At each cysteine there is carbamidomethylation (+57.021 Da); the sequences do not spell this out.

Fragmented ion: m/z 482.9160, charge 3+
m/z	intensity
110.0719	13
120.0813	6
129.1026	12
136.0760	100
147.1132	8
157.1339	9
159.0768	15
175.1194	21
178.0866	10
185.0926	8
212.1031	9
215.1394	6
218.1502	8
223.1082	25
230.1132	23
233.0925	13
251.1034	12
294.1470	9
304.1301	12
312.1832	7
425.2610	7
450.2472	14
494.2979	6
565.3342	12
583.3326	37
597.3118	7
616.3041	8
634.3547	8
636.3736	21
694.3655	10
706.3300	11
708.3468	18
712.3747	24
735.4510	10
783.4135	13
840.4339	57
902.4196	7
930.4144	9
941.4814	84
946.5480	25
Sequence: YSAAITGAEGTIHR
Estimated probability: 99%
Molecular formula: C62H99N19O21; Monoisotopic mass: 1445.7263 Da; Mass error: -0.1 ppm; Bond coverage: 8 of 13; Source protein: Small ribosomal subunit protein bS6 (rpsF, A0A094YJY9); Protein's organism: Enterobacter cloacae; Residues whose order the peaks leave open: Y1-S2, A3-I5, G10-T11, I12-H13
Fragment annotation: 175.1194 is y1, 425.2610 is y3, 583.3326 is y5, 712.3747 is y6, 783.4135 is y7, 840.4339 is y8, 941.4814 is y9, 251.1034 is b2, 694.3655 is y6-H2O, 233.0925 is b2-H2O, 304.1301 is b3-H2O, 223.1082 is a2, 294.1470 is a3, 159.0768 is SA internal, 212.1031 is SAA-H2O internal, 215.1394 is IT internal, 230.1132 is SAA internal, 110.0719 is H immonium, 136.0760 is Y immonium

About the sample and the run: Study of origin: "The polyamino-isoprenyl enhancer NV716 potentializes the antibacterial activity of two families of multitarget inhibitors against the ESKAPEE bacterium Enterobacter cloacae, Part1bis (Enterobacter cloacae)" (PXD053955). organism=Enterobacter cloacae. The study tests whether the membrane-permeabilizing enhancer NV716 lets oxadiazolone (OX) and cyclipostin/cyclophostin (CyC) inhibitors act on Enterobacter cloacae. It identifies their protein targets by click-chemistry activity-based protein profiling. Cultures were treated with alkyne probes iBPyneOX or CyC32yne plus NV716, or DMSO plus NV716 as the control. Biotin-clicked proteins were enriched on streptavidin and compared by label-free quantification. Experimental condition: strain: ATCC 23355; material: cell lysate; extract: streptavidin enrichment of click-labelled proteins. Proteins were digested with trypsin. For these measurements the instrument was Q Exactive Plus. Fragments with a clear isotope pattern were recalculated as singly charged ions.